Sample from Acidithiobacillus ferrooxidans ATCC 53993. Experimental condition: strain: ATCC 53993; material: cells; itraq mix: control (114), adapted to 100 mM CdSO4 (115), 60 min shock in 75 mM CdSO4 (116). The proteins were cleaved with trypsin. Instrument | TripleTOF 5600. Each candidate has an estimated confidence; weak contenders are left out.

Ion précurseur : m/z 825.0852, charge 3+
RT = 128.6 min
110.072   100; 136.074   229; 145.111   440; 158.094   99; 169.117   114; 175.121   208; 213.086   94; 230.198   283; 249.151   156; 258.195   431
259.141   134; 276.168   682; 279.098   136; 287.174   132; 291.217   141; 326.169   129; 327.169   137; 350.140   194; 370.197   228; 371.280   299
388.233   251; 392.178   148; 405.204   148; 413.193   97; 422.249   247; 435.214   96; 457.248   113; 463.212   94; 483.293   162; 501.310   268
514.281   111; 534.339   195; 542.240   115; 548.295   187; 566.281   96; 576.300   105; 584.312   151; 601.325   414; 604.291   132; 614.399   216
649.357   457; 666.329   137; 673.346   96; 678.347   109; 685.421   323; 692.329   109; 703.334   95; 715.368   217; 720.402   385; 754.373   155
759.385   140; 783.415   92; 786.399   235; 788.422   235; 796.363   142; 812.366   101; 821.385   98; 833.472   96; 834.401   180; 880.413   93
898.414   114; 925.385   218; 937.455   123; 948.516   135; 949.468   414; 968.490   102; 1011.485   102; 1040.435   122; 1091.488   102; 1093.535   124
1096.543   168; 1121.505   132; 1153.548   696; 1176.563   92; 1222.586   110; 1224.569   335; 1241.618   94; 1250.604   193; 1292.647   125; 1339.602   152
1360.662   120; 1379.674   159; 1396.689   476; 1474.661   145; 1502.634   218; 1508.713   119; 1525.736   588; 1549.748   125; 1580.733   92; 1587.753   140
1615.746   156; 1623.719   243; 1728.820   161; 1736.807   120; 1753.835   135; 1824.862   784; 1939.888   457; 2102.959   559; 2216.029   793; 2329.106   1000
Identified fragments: 175.121 (y1) | 276.168 (y2) | 405.204 (y3) | 601.325 (y5) | 715.368 (y6) | 786.399 (y7) | 949.468 (y8) | 1096.543 (y9) | 1153.548 (y10) | 1396.689 (y12) | 1525.736 (y13) | 1753.835 (y15) | 1824.862 (y16) | 1939.888 (y17) | 2102.959 (y18) | 2216.029 (y19) | 258.195 (b1) | 371.280 (b2) | 534.339 (b3) | 649.357 (b4) | 720.402 (b5) | 833.472 (b6) | 948.516 (b7) | 158.094 (y1-NH3) | 259.141 (y2-NH3) | 584.312 (y5-NH3) | 1292.647 (y11-NH3) | 1379.674 (y12-NH3) | 1508.713 (y13-NH3) | 1623.719 (y14-NH3) | 812.366 (y14-NH3²⁺) | 1736.807 (y15-NH3) | 1360.662 (b11-NH3) | 754.373 (b12-NH3²⁺) | 230.198 (a1) | 326.169 (internal PVE) | 392.178 (internal LYD) | 136.074 (imm(Y))
Candidates: {"[iTRAQ4plex]-LLYDAIDESRGFYANPVETR": 0.99}
Modifications: an iTRAQ 4-plex tag on the N-terminus | Formula: C108[13C]3H169N28[15N]O35 | Monoisotopic mass: 2472.2407 Da | Precursor error: -2.8 ppm | Bond coverage: 17 of 19 | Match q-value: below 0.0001 | From protein: Phosphoserine aminotransferase (serC, B5EPR5) | Protein positions: 274-293 | Species: Acidithiobacillus ferrooxidans | Precursor neutral mass: 2472.234 Da | Order not shown by the fragments: S9-R10, P16-V17